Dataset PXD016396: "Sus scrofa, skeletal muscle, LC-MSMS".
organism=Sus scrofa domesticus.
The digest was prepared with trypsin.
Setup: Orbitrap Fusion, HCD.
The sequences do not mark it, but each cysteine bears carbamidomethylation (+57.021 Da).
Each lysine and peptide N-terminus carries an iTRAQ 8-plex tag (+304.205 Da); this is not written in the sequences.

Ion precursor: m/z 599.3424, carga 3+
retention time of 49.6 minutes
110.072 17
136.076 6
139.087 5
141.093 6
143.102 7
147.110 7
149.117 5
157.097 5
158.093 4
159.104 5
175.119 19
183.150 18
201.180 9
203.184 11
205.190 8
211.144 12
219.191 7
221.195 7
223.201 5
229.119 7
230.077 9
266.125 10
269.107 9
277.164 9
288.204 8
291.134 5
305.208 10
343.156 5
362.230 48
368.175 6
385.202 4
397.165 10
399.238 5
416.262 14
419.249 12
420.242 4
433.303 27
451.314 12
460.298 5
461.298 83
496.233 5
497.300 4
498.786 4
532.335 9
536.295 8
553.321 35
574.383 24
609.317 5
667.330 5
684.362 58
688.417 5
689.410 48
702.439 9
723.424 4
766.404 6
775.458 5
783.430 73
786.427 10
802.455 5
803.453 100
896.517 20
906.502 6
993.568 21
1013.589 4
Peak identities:
803.453 → b5
461.298 → b2
783.430 → y6
684.362 → y5
689.410 → b4
553.321 → y4
433.303 → a2
574.383 → b3
993.568 → y8
896.517 → y7
175.119 → y1
183.150 → PL-28 internal
110.072 → immonium H
416.262 → y3
211.144 → PL internal
266.125 → HQ internal
786.427 → b5-17
397.165 → MHQ internal
269.107 → MH internal
230.077 → DN internal
277.164 → y4(2+)
536.295 → y4-17
288.204 → y2
229.119 → ID internal
368.175 → VMH internal
766.404 → y6-17
775.458 → a5
496.233 → VMHQ internal
399.238 → y3-17
802.455 → b12-18(2+)
667.330 → y5-17
158.093 → y1-17
1013.589 → b7
Likeliest peptide: GVIDNPLVMHQLR (near certain, 99%)
Chemical formula: C72[13C]7H134N23[15N]O21S
Explained intensity: 74%
Bonds covered: 11 of 12
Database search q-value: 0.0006
Cleavage: one end was not made by the enzyme